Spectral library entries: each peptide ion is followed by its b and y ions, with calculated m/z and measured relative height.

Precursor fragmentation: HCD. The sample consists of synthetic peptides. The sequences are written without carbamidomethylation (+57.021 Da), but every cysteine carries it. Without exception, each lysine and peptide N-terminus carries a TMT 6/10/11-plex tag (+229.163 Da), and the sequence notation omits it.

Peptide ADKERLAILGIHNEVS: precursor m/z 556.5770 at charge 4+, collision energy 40
    106.0499	20 "y1"
    205.1183	20 "y2"
    353.5501	40 "b5^3"
    387.2497	10 "b3^2"
    414.9239	40 "b7^3"
    416.2343	40 "b2"
    451.7710	40 "b4^2"
    452.6186	40 "b8^3"
    490.3132	60 "b9^3"
    509.3204	720 "b10^3"
    529.8216	10 "b5^2"
    547.0151	770 "b11^3"
    586.3636	10 "b6^2"
    592.7014	60 "b12^3"
    621.8821	60 "b7^2"
    630.7157	50 "b13^3"
    678.4242	50 "b8^2"
    734.9662	60 "b9^2"
    763.4769	1000 "b10^2"
    820.0190	230 "b11^2"

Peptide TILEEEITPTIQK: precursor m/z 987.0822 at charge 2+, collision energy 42
    331.2179	1000 "b1"
    376.2757	440 "y1"
    444.3019	720 "b2"
    504.3343	370 "y2"
    557.3860	410 "b3"
    617.4184	160 "y3"
    686.4286	440 "b4"
    718.4661	40 "y4"
    944.5138	470 "b6"
    1057.5979	90 "b7"
    1158.6455	50 "b8"

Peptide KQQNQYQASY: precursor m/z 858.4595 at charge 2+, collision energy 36
    182.0812	60 "y1"
    269.1132	70 "y2"
    543.3270	890 "b5^2"
    587.4281	130 "b1"
    624.8587	650 "b6^2"
    688.8880	1000 "b7^2"
    715.4867	70 "b2"
    724.4066	300 "b8^2"
    767.9225	120 "b9^2"
    843.5453	80 "b3"
    957.5882	160 "b4"
    1085.6467	160 "b5"
    1248.7101	90 "b6"
    1376.7687	40 "b7"

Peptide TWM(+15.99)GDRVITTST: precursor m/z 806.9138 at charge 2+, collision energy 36
    120.0655	80 "y1"
    207.0975	230 "y2"
    308.1452	60 "y3"
    331.2179	1000 "b1"
    409.1929	50 "y4"
    496.7447	200 "b6^2"
    517.2972	420 "b2"
    522.2770	20 "y5"
    546.2789	60 "b7^2"
    602.8209	70 "b8^2"
    621.3454	200 "y6"
    653.3448	50 "b9^2"
    664.3326	140 "b3"
    703.8686	50 "b10^2"
    721.3541	30 "b4"
    747.3846	100 "b11^2"
    777.4465	800 "y7"
    836.3810	120 "b5"
    892.4734	50 "y8"
    949.4949	280 "y9"
    1091.5505	20 "b7"
    1096.5303	20 "y10"
    1282.6096	50 "y11"